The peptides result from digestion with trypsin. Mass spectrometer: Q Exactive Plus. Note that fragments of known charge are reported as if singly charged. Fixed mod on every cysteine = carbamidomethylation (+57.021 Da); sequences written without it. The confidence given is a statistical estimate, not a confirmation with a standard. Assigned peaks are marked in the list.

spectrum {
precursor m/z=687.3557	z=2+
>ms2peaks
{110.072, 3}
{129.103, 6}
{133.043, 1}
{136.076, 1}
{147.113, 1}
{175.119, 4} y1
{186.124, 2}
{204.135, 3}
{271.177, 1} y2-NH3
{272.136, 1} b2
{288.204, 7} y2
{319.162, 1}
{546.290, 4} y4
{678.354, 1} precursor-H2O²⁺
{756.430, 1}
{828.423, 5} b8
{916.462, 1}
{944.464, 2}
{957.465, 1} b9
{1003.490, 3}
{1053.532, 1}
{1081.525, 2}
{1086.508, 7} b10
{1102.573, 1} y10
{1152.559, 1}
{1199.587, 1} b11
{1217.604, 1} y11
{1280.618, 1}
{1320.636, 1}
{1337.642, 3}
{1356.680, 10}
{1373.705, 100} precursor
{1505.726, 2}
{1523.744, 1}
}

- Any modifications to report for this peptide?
  No.

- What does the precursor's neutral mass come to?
  It is 1372.697 Da, since (m/z − 1.00728) × 2 gives that value.

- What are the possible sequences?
  RDGLALSDEEIR (prob. 0.99)

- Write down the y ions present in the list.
  y1, y2, y4, y10 and y11.

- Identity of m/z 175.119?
  Assignment for m/z 175.119: y1, i.e. the last residue (R), charge 1+.

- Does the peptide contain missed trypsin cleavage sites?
  Yes, 1; the enzyme did not cut after R1.